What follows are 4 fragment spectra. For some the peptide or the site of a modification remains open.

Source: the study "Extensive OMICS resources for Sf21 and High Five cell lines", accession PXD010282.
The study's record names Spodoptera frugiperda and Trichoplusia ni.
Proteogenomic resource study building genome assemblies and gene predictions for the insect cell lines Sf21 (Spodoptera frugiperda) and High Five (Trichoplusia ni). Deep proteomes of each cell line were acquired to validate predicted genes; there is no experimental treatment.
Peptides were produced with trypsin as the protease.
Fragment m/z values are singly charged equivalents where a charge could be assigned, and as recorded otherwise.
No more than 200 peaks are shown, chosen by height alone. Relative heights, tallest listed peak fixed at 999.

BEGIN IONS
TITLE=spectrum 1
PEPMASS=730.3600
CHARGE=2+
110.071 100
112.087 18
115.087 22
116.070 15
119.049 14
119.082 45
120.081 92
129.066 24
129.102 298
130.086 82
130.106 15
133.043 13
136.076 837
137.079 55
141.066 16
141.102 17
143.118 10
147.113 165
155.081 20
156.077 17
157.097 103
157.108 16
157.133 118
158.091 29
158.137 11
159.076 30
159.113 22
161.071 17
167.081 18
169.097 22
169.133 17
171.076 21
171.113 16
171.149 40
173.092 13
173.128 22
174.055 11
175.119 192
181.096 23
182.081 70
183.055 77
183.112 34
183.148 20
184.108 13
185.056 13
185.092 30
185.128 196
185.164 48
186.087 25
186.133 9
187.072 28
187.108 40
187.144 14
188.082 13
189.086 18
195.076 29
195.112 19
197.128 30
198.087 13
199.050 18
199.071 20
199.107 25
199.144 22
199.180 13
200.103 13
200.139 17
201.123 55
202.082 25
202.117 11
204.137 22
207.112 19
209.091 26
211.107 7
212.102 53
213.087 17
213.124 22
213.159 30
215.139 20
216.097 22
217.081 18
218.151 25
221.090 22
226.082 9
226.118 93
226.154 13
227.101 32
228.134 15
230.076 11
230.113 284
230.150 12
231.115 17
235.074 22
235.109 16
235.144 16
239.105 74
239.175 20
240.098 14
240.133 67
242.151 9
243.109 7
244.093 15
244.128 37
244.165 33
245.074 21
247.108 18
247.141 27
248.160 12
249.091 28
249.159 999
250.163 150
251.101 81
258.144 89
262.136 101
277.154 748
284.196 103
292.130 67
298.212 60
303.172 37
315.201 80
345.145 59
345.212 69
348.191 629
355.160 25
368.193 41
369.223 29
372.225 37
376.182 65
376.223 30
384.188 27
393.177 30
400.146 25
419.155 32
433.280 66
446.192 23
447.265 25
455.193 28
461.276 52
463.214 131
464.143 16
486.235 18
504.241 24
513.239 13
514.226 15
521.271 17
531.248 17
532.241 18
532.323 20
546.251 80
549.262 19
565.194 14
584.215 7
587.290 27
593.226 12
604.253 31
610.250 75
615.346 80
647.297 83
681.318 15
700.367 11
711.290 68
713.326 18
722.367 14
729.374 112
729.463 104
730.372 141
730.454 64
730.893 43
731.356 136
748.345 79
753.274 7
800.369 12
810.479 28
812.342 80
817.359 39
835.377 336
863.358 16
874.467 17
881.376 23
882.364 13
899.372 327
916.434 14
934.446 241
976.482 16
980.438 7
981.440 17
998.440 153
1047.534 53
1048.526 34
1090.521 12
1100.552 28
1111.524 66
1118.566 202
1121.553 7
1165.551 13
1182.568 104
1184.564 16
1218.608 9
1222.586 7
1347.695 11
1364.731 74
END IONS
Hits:
1. YIALVSTTM[+15.9949]SNDK as its M+1 isotope, probability 99%
Explained intensity: 60%
Bonds covered: 11 of 12
Peak assignments:
| m/z | ion |
|---|---|
| 129.102 | y1-18 |
| 130.086 | y1-17 |
| 130.106 | y1-18 13C |
| 136.076 | Y immonium |
| 137.079 | Y immonium 13C |
| 147.113 | y1 |
| 157.133 | internal-IA-28 |
| 158.137 | internal-IA-28 13C |
| 159.113 | internal-VS-28 |
| 169.097 | internal-VS-18 |
| 171.076 | internal-ST-18 |
| 185.128 | internal-IA |
| 185.164 | internal-LV-28 |
| 186.133 | internal-IA 13C |
| 187.108 | internal-VS |
| 189.086 | internal-ST |
| 202.082 | internal-SN |
| 213.159 | internal-LV |
| 230.076 | internal-ND |
| 235.074 | internal-M[+15.9949]S |
| 244.128 | y2-18 |
| 249.091 | internal-TM[+15.9949] |
| 249.159 | a2 |
| 250.163 | a2 13C |
| 262.136 | y2 |
| 277.154 | b2 |
| 284.196 | internal-ALV |
| 298.212 | internal-IAL |
| 348.191 | b3 |
| 376.182 | y3 |
| 433.280 | a4 |
| 446.192 | y4-17 |
| 461.276 | b4 |
| 463.214 | y4 |
| 464.143 | internal-M[+15.9949]SND |
| 546.251 | y5-64 |
| 593.226 | y5-17 |
| 610.250 | y5 |
| 647.297 | y6-64 |
| 711.290 | y6 |
| 748.345 | y7-64 |
| 812.342 | y7 |
| 835.377 | y8-64 |
| 899.372 | y8 |
| 934.446 | y9-64 |
| 980.438 | y9-18 |
| 981.440 | y9-18 13C |
| 998.440 | y9 |
| 1047.534 | y10-64 |
| 1111.524 | y10 |
| 1118.566 | y11-64 |
| 1165.551 | y11-17 |
| 1182.568 | y11 |

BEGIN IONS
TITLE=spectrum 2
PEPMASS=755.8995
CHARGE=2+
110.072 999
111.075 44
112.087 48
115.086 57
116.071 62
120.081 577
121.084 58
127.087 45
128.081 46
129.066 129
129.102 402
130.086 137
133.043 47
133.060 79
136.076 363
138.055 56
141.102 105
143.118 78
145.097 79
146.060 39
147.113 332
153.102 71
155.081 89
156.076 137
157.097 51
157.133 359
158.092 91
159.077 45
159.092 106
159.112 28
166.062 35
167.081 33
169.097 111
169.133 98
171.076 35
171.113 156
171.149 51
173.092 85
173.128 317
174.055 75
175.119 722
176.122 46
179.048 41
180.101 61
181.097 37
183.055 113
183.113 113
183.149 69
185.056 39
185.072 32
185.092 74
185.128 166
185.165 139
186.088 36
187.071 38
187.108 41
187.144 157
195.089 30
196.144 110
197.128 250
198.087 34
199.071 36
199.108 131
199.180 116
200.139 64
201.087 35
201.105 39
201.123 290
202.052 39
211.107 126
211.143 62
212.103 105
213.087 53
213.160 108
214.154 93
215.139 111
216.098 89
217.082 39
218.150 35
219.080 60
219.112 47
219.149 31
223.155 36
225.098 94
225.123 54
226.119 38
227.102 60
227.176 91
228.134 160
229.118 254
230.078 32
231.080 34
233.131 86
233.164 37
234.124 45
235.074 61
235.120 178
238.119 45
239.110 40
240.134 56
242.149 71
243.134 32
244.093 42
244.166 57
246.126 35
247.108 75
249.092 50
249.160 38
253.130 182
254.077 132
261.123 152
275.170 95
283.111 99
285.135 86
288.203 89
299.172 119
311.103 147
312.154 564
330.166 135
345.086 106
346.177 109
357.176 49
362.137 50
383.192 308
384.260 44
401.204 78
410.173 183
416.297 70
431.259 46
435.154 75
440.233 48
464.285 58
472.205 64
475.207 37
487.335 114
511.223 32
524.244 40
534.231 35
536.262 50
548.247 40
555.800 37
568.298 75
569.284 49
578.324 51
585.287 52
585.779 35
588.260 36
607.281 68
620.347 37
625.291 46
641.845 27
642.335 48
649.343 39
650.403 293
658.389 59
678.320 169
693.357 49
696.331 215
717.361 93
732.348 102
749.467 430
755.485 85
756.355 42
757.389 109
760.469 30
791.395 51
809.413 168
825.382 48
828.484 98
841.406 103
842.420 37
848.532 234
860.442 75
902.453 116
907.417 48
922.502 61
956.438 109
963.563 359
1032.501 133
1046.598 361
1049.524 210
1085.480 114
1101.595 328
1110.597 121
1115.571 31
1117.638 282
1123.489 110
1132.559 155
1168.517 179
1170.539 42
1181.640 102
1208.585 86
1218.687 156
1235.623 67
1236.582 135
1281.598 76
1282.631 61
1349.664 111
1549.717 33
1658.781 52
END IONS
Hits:
1. [+27.9949]-TVTAM[+15.9949]DVVYALKR, probability 85%
Explained intensity: 27%
Bonds covered: 11 of 12
Peak assignments:
| m/z | ion |
|---|---|
| 112.087 | R-17 immonium |
| 136.076 | Y immonium |
| 158.092 | y1-17 |
| 175.119 | y1 |
| 176.122 | y1 13C |
| 201.123 | a2 |
| 211.107 | b2-18 |
| 229.118 | b2 |
| 312.154 | b3-18 |
| 330.166 | b3 |
| 362.137 | internal-M[+15.9949]DV |
| 383.192 | b4-18 |
| 401.204 | b4 |
| 416.297 | y3 |
| 435.154 | internal-TAM[+15.9949]D |
| 487.335 | y4 |
| 555.800 | y9^2 |
| 641.845 | y11^2 |
| 650.403 | y5 |
| 749.467 | y6 |
| 848.532 | y7 |
| 963.563 | y8 |
| 1046.598 | y9-64 |
| 1110.597 | y9 |
| 1117.638 | y10-64 |
| 1181.640 | y10 |
| 1208.585 | b11 |
| 1218.687 | y11-64 |

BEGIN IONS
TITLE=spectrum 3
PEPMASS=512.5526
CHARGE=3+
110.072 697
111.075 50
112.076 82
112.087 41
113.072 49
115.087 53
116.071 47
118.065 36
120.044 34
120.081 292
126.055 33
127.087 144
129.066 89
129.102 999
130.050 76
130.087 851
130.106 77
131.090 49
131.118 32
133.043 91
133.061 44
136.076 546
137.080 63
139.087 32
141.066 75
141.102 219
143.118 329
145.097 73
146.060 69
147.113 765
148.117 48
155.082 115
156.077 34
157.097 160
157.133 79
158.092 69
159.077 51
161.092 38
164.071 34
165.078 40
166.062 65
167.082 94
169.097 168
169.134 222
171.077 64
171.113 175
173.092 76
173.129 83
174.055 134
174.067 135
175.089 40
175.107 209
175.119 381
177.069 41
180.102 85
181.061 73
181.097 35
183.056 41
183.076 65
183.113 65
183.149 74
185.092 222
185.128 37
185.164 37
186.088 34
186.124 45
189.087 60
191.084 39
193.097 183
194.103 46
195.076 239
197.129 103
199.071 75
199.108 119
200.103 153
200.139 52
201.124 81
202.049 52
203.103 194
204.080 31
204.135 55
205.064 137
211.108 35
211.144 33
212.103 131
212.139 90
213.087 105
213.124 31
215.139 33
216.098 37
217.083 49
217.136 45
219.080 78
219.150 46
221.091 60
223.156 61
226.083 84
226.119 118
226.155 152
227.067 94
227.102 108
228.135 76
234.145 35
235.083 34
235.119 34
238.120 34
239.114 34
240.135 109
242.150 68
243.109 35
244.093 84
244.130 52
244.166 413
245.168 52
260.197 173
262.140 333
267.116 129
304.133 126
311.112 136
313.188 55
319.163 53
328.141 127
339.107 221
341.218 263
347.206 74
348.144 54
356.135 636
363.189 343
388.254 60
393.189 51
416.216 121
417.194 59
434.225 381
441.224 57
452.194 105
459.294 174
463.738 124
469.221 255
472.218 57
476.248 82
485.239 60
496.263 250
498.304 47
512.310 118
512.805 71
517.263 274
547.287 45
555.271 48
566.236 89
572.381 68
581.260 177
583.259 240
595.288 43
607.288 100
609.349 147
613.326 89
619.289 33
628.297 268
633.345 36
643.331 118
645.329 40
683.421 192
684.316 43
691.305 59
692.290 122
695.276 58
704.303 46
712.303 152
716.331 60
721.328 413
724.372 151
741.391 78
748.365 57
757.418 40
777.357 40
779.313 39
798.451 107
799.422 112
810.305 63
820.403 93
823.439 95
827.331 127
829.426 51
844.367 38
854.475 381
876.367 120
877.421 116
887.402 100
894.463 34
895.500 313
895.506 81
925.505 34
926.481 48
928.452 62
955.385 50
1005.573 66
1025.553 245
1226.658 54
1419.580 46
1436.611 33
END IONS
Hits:
1. W[+31.9898]HLNEDQM[+15.9949]ATDK, probability 90%
Explained intensity: 31%
Bonds covered: 10 of 11
Peak assignments:
| m/z | ion |
|---|---|
| 110.072 | H immonium |
| 111.075 | H immonium 13C |
| 129.102 | y1-18 |
| 130.087 | y1-17 |
| 130.106 | y1-18 13C |
| 131.090 | y1-17 13C |
| 147.113 | y1 |
| 148.117 | y1 13C |
| 173.092 | y3-18^2 |
| 191.084 | a1 |
| 244.130 | y2-18 |
| 262.140 | y2 |
| 328.141 | a2 |
| 348.144 | b5-17^2 |
| 356.135 | b2 |
| 363.189 | y3 |
| 416.216 | y4-18 |
| 417.194 | y4-17 |
| 434.225 | y4 |
| 441.224 | a3 |
| 469.221 | b3 |
| 517.263 | y5-64 |
| 555.271 | a4 |
| 566.236 | b4-17 |
| 581.260 | y5 |
| 583.259 | b4 |
| 691.305 | y6-18 |
| 692.290 | y6-17 |
| 695.276 | b11^2 |
| 712.303 | b5 |
| 810.305 | b6-17 |
| 827.331 | b6 |
| 955.385 | b7 |

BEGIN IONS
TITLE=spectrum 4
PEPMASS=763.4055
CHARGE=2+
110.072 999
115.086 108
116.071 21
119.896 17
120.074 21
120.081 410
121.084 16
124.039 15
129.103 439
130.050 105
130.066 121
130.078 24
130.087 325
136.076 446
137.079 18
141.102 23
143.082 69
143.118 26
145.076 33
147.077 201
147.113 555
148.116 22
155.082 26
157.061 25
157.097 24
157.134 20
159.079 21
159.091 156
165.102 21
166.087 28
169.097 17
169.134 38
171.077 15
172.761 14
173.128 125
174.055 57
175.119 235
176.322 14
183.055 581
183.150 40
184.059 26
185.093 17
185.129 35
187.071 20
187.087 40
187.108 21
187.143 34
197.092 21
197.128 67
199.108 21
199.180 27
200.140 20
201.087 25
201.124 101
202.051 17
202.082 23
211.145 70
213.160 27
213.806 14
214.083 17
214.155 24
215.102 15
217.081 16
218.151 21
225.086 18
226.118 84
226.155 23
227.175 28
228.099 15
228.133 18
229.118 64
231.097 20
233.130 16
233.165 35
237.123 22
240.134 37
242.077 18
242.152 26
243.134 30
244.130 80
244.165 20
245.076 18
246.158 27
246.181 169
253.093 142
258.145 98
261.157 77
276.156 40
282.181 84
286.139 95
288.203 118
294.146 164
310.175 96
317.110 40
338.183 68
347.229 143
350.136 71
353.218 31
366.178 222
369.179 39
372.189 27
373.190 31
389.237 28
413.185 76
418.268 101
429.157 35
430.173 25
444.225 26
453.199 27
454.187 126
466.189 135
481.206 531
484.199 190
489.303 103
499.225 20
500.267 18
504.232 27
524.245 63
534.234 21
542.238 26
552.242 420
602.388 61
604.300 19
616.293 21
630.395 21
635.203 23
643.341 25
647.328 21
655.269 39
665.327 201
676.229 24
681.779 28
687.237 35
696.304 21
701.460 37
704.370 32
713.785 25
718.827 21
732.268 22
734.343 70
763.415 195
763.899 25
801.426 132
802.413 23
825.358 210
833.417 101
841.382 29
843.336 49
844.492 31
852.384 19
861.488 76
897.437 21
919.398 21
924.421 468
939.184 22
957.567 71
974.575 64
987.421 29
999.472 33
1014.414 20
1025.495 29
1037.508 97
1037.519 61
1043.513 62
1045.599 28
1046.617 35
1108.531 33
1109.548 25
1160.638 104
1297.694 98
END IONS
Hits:
1. [+27.9949]-SLHDALC[+57.0215]VLAATVK, probability 80%
2. S[+27.9949]LHDALC[+57.0215]VLAATVK, probability 10%
These differ only in where the modification sits.
Peak assignments, assuming the first:
| m/z | ion |
|---|---|
| 110.072 | H immonium |
| 115.086 | internal-AA-28 |
| 129.103 | y1-18 |
| 130.087 | y1-17 |
| 143.082 | internal-AA |
| 147.113 | y1 |
| 148.116 | y1 13C |
| 157.134 | internal-AL-28 |
| 185.129 | internal-AL |
| 187.071 | internal-DA |
| 201.124 | a2 |
| 213.160 | internal-VL |
| 226.118 | internal-AAT-18 |
| 229.118 | b2 |
| 244.130 | internal-AAT |
| 246.181 | y2 |
| 253.093 | internal-HD |
| 338.183 | a3 |
| 347.229 | y3 |
| 366.178 | b3 |
| 373.190 | internal-LC[+57.0215]V |
| 413.185 | b7^2 |
| 418.268 | y4 |
| 481.206 | b4 |
| 489.303 | y5 |
| 524.245 | a5 |
| 534.234 | b5-18 |
| 552.242 | b5 |
| 602.388 | y6 |
| 665.327 | b6 |
| 701.460 | y7 |
| 825.358 | b7 |
| 861.488 | y8 |
| 924.421 | b8 |
| 974.575 | y9 |
| 1037.508 | b9 |
| 1045.599 | y10 |
| 1160.638 | y11 |
| 1297.694 | y12 |